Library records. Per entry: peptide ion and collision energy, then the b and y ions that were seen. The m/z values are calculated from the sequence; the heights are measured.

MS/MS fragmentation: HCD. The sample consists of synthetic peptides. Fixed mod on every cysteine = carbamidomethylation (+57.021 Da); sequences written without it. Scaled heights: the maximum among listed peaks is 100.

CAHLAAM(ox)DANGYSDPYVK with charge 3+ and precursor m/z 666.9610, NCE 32
	147.113; I=19.0 [y1+]
	246.181; I=13.0 [y2+]
	312.650; I=6.0 [b6++]
	369.134; I=20.0 [b3+]
	386.167; I=23.0 [b7++]
	409.245; I=5.0 [y3+]
	443.681; I=65.0 [b8++]
	482.218; I=18.0 [b4+]
	506.297; I=100.0 [y4+]
	553.255; I=29.0 [b5+]
	564.732; I=5.0 [b11++]
	621.324; I=6.0 [y5+]
	624.292; I=45.0 [b6+]
	708.356; I=42.0 [y6+]
	771.328; I=17.0 [b7+]
	871.420; I=12.0 [y7+]
	886.355; I=36.0 [b8+]
	928.441; I=30.0 [y8+]
	957.392; I=13.0 [b9+]
	1042.484; I=29.0 [y9+]

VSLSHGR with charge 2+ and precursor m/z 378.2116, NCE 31
	175.119; I=10.0 [y1+]
	187.108; I=20.0 [b2+]
	228.619; I=23.0 [y4++]
	232.140; I=12.0 [y2+]
	285.161; I=22.0 [y5++]
	328.677; I=45.0 [y6++]
	369.199; I=26.0 [y3+]
	456.231; I=100.0 [y4+]
	569.315; I=61.0 [y5+]
	656.347; I=100.0 [y6+]

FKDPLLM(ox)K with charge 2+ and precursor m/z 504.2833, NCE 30
	147.113; I=15.0 [y1+]
	276.171; I=35.0 [b2+]
	294.148; I=24.0 [y2+]
	309.188; I=3.0 [y5++]
	391.198; I=44.0 [b3+]
	407.232; I=12.0 [y3+]
	430.749; I=34.0 [y7++]
	520.316; I=6.0 [y4+]
	601.334; I=4.0 [b5+]
	617.369; I=100.0 [y5+]
	714.419; I=9.0 [b6+]
	732.396; I=76.0 [y6+]
	860.491; I=8.0 [y7+]
	861.454; I=7.0 [b7+]